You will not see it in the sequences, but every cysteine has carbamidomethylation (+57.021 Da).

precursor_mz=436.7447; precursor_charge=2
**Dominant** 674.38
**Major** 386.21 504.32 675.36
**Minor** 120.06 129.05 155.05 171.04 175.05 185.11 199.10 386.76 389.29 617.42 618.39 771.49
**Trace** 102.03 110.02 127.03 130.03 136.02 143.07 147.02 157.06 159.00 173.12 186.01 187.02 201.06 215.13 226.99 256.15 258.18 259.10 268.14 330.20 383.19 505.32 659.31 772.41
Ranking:
  TPGIDLTR (confidence 99%)
Theoretical neutral mass: 871.4763 Da
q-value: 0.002
Species: Homo sapiens
Order not fixed by the main ion series: L6-T7
Explained peaks:
| m/z | ion |
|---|---|
| 157.06 | y1-H2O |
| 171.04 | a2 |
| 175.05 | y1 |
| 199.10 | b2 |
| 256.15 | b3 |
| 258.18 | y2-H2O |
| 259.10 | y2-NH3 |
| 386.21 | y7^2 |
| 389.29 | y3 |
| 504.32 | y4 |
| 505.32 | y4+i |
| 617.42 | y5 |
| 618.39 | y5+i |
| 674.38 | y6 |
| 675.36 | y6+i |
| 771.49 | y7 |
| 772.41 | y7+i |

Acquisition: organism=Homo sapiens. Proteins were subjected to digestion with trypsin. The fragment scans are low resolution (about ±0.5 m/z).